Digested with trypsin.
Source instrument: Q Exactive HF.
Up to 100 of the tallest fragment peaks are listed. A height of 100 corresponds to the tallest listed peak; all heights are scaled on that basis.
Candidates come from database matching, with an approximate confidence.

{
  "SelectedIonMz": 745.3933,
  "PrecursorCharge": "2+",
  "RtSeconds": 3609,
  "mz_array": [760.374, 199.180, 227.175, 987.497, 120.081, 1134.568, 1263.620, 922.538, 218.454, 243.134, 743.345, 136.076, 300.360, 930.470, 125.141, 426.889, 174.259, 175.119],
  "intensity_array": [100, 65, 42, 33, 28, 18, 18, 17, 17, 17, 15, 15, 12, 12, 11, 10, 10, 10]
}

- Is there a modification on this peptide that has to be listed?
  No modifications to list.

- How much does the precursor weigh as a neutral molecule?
  Subtract 1.00728 from the m/z and multiply the result by 2: 1488.772 Da.

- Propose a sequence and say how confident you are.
  ILEFGGIPWSTNR
Match confidence: 0.99

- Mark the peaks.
  120.08 imm(F), 175.12 y1, 199.18 a2, 227.18 b2, 243.13 int(LE), 743.35 y6-NH3, 760.37 y6, 930.47 y8, 987.50 y9, 1134.57 y10, 1263.62 y11

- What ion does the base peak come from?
  mz=760.374; ion=y6; description=the last 6 residues (PWSTNR), charge 1+

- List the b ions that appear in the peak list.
  b2.

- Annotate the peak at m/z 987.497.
  m/z 987.497 corresponds to y9, i.e. the last 9 residues (GGIPWSTNR), charge 1+.

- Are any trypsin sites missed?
  Zero missed sites.